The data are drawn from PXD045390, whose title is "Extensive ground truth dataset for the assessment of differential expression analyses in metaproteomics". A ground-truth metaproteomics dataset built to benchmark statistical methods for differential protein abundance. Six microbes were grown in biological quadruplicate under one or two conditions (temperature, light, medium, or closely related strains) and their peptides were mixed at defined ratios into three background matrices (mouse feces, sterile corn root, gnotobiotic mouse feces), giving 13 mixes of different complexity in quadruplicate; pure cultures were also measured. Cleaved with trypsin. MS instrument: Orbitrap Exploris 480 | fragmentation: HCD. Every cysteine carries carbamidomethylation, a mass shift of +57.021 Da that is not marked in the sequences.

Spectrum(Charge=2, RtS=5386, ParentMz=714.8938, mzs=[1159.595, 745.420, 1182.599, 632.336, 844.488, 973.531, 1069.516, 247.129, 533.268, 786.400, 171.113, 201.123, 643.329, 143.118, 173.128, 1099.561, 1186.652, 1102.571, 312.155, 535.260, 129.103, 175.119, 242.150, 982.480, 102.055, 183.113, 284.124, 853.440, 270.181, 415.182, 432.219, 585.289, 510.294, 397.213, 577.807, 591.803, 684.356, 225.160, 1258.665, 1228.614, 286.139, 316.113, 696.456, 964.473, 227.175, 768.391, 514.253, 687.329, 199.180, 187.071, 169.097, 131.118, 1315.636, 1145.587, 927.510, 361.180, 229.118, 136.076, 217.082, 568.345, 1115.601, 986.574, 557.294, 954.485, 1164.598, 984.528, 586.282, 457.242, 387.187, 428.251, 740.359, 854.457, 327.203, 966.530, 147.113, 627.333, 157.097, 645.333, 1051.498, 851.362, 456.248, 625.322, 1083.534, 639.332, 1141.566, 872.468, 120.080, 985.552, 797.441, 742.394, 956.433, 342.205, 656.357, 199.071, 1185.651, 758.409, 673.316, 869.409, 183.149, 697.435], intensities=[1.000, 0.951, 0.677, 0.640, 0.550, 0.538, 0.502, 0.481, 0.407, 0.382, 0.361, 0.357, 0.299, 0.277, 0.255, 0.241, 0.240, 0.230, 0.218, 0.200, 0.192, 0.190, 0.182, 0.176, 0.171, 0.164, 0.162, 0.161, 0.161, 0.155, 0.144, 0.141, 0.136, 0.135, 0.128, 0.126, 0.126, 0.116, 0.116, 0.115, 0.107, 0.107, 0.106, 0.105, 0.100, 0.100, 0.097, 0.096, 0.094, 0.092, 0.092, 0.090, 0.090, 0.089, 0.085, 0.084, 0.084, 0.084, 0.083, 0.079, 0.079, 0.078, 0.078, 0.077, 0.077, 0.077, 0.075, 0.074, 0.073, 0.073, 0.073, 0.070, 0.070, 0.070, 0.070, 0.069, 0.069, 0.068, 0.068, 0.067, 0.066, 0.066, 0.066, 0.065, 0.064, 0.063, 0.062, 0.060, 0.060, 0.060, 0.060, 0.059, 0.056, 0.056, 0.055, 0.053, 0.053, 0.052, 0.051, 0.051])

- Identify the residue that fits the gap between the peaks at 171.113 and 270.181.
  The gap amounts to 99.068; the matching residue is valine (V) at residue mass 99.068.

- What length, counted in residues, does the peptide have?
  It contains 14 residues.

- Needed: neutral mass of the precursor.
  The expression (m/z − 1.00728) × 2 evaluates to 1427.773 Da.

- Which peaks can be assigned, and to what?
  - y(1) +R, 175.119
- y(3) +AD, 361.180
- y(4) +A, 432.219
- y(5) +T, 533.268
- y(6) +V, 632.336
- y(7) +I, 745.420
- y(8) +V, 844.488
- y(9) +E, 973.531
- y(10) +E, 1102.571
- y(11) +G, 1159.595
- y(12) +V, 1258.665
- b(2) +GL, 171.113
- b(3) +V, 270.181
- b(4) +G, 327.203
- b(5) +E, 456.248
- b(6) +E, 585.289
- b(7) +V, 684.356
- b(8) +I, 797.441
- a(2), 143.118
- a(5), 428.251
- a(6), 557.294
- a(7), 656.357
- int. VGE, 286.139
- int. GEE, 316.113
- int. EVI, 342.205
- int. VGEE, 415.182
- E immonium, 102.055

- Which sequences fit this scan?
  GLVGEEVIVTAADR
Chance of being right: 0.90

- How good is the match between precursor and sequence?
  The error is +7.7 ppm relative to the theoretical m/z of 714.8883.

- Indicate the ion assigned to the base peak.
  The ion y(11) gives the peak at m/z 1159.595; it corresponds to the last 11 residues (GEEVIVTAADR), charge 1+.